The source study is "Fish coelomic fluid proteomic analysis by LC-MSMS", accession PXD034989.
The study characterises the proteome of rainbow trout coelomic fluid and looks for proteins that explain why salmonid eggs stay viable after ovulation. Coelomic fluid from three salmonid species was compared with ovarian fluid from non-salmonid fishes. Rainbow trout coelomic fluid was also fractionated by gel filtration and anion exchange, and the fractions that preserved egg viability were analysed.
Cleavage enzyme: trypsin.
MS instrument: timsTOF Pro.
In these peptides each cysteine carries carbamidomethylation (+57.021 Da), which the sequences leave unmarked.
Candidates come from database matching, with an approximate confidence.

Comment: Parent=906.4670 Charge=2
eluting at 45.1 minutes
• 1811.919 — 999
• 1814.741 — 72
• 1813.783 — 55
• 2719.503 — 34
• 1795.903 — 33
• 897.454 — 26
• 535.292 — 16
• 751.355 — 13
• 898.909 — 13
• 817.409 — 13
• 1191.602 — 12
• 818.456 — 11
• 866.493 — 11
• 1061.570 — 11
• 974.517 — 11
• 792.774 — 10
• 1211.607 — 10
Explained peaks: [(974.517, "y10+"), (535.292, "b5+"), (897.454, "parent-H2O++"), (1811.919, "parent+")]
Proposed peptides: {"HNLGLSSESGSLAISPSR": "60%"}
Measured neutral mass: 1810.919 Da